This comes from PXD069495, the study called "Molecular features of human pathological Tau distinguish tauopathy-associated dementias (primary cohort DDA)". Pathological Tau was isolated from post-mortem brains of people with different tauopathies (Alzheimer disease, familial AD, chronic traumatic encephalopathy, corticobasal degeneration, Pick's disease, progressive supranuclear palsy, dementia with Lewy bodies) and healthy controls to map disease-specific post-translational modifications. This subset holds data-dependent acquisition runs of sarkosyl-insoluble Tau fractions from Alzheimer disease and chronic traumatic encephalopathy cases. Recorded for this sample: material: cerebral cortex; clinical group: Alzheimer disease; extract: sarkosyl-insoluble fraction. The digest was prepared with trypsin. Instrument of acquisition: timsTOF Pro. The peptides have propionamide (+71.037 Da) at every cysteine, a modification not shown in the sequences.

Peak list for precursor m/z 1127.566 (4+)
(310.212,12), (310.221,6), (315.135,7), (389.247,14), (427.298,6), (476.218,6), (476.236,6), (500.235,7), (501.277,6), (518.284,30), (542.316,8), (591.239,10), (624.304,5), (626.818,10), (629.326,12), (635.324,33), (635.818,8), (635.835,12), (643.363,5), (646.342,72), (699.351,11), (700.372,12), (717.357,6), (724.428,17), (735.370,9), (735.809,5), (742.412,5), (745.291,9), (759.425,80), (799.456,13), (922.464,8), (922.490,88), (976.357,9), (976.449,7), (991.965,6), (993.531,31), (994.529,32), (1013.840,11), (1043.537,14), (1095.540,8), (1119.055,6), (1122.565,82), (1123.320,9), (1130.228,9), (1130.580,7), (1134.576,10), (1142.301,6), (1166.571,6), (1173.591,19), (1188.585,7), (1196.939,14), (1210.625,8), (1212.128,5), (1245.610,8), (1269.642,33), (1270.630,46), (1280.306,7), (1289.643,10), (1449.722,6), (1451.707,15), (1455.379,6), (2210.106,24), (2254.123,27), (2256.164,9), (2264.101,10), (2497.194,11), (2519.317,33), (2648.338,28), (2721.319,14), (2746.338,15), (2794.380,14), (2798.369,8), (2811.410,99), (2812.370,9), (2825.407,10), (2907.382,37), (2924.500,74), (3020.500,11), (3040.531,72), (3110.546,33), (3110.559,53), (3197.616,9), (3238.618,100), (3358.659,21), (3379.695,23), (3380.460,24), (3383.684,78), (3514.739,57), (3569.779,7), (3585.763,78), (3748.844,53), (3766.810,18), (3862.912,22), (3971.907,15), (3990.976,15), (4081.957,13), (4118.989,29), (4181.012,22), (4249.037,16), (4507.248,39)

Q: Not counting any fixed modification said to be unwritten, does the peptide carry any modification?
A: No, none.

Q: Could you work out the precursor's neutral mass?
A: Neutral mass: 4506.235 Da; formula: (m/z − 1.00728) × 4.

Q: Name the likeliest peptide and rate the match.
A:
  LTIVDTVGFGDQINKDDSYKPIVEYIDAQFEAYLQEELK [0.99]

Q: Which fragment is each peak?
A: b29 at 3238.618; b25 at 2811.410; y7 at 922.490; y9 at 1122.565; y6 at 759.425; b32 at 3585.763; b26 at 2924.500; y5 at 646.342; b31 at 3514.739; b33 at 3748.844; b28 at 3110.559; p at 4507.248; y10++ at 635.324; y10 at 1269.642; b23 at 2519.317; y8 iso1 at 994.529; y8 at 993.531; y4 at 518.284; b36 at 4118.989; b24 at 2648.338; p++ at 2254.123; b20 at 2210.106; b7-H2O at 724.428; y12-NH3 at 1451.707; b25-NH3 at 2794.380; y3 at 389.247; b8 at 799.456; b3-H2O at 310.212; y11++ at 699.351; b27+++ at 1013.840; y10-NH3++ at 626.818; p-NH3++++ at 1123.320; b5 at 542.316; b22++ at 1210.625; int(LQEE) at 500.235; y28+++ at 1130.580; b4 at 427.298; int(AQFE) at 476.218; b6 at 643.363; y6-NH3 at 742.412

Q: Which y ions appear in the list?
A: y3, y4, y5, y6, y7, y8, y9, y10, y11 and y28.

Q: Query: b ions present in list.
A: b4, b5, b6, b8, b20, b22, b23, b24, b25, b26, b27, b28, b29, b31, b32, b33 and b36.

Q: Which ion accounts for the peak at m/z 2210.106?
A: Peak m/z 2210.106 -> b20: the first 20 residues (LTIVDTVGFGDQINKDDSYK), charge 1+.

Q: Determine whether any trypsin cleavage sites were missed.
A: Missed cleavages: 1; C-terminal to K15.